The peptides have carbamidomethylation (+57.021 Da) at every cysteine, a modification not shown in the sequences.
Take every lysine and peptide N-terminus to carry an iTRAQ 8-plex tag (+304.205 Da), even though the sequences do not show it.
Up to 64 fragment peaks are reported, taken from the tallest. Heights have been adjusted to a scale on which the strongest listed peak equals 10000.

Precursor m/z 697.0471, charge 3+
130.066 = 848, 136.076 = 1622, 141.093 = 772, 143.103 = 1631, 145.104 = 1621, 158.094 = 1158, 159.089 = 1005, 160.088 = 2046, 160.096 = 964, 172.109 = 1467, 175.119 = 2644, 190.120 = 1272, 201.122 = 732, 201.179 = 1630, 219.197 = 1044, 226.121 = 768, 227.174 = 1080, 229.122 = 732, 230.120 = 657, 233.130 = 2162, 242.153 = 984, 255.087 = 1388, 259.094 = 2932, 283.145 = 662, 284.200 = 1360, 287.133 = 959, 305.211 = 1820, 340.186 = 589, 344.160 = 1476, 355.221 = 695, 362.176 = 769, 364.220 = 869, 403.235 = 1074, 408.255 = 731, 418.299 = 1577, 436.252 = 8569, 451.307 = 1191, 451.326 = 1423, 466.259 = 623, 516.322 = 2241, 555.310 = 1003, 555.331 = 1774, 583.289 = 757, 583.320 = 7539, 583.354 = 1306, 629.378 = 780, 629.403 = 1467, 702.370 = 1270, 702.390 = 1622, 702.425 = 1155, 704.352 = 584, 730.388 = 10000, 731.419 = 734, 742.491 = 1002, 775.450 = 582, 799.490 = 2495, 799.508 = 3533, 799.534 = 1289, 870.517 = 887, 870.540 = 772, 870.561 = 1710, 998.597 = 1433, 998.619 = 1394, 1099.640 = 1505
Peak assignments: 136.08 is Imm-Y | 158.09 is y1-17 | 175.12 is y1 | 227.17 is internal LL | 287.13 is y2-17 | 305.21 is tag ion | 403.24 is y3 | 408.26 is a1 | 436.25 is b1 | 516.32 is y4 | 555.33 is a2 | 583.32 is b2 | 629.40 is y5 | 702.39 is a3 | 730.39 is b3 | 742.49 is y6 | 799.51 is y7 | 870.54 is y8 | 998.60 is y9 | 1099.64 is y10
Candidates, best first:
- MFFPYTQAGLLLVER - 0.99
Mods: only the fixed ones
Chemical formula: C92[13C]7H153N22[15N]O24S
Precursor mass error: -9.1 ppm
Share of listed intensity explained: 50%
Bond coverage: 12 of 14
Precursor neutral mass: 2088.119 Da
Stretches of unproven order: P4-Y5, V13-E14

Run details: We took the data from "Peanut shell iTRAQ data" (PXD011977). The sample originates from Arachis hypogaea. Sample details: run type: fraction series; material: shell; extract: high-pH reversed-phase peptide fraction; itraq channels: mixed treatment conditions. Proteins were subjected to digestion with trypsin. Data acquired on TripleTOF 5600.